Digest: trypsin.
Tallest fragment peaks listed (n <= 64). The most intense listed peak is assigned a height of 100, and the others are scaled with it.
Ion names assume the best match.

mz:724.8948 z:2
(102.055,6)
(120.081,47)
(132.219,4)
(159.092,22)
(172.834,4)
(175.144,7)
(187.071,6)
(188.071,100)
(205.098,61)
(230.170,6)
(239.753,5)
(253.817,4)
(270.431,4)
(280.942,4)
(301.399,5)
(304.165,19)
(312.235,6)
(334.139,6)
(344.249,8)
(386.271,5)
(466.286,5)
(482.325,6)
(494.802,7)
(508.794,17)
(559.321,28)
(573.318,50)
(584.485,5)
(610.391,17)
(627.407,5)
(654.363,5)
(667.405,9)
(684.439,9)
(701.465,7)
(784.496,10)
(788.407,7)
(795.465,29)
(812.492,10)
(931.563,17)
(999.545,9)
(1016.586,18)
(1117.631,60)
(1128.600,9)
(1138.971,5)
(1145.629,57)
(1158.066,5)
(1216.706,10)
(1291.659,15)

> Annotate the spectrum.
- y(1), 205.098
- a(9), 1117.631
- b(9), 1145.629
- b(9) 2+, 573.318
- imm(F), 120.081
- b(6)-NH3, 795.465
- imm(W), 159.092
- y(2), 304.165
- b(8), 1016.586
- b(4)-NH3, 610.391
- b(8) 2+, 508.794
- a(6), 784.496
- b(6), 812.492
- b(5)-NH3, 667.405
- b(9)-NH3, 1128.600
- b(5), 684.439
- b(8)-NH3, 999.545
- internal FGE, 334.139
- tag ion, 230.170
- imm(E), 102.055
- b(2)-NH3, 482.325
- internal GE, 187.071
- b(1), 386.271
- b(4), 627.407

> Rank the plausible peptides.
[TMT6plex]-RLGAGQFGEVW, probability 0.99